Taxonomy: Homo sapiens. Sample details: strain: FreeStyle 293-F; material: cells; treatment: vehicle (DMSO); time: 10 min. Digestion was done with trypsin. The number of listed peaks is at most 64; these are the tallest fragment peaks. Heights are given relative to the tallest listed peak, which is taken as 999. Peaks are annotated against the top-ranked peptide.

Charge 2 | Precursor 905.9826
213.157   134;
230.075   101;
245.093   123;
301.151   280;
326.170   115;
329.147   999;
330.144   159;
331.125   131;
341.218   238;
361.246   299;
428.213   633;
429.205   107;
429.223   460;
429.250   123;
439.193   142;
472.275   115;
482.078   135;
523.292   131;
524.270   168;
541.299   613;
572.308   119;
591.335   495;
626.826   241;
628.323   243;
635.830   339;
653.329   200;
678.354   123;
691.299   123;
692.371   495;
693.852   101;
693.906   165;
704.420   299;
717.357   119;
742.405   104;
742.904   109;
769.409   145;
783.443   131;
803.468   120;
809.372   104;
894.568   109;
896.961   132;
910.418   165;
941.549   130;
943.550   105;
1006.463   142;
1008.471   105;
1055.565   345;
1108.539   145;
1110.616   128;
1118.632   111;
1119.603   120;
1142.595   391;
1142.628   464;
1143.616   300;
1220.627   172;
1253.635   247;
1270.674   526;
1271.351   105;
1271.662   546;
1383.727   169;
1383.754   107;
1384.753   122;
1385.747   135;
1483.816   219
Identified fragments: 361.246 y(3) +LTK, 591.335 y(5) +ET, 704.420 y(6) +I, 1055.565 y(9) +DHV, 1142.595 y(10) +S, 1270.674 y(11) +Q, 635.830 y(11)(2+), 1383.754 y(12) +L, 692.371 y(12)(2+), 230.075 b(2) +[+57.0215]-GD, 329.147 b(3) +V, 428.213 b(4) +V, 541.299 b(5) +L, 1008.471 b(9), 1220.627 b(11) +VI, 1253.635 y(11)-17, 626.826 y(11)-18(2+), 523.292 b(5)-18, 717.357 b(13)-17(2+), 301.151 a(3), 896.961 precursor-18(2+), 331.125 QSD internal, 341.218 VLQ internal, 439.193 SDHV internal, 1384.753 y(12) M+1, 1385.747 y(12) M+2
Likeliest peptide: [+57.0215]-GDVVLQSDHVIETLTK, 70%
Measured neutral mass: 1809.951 Da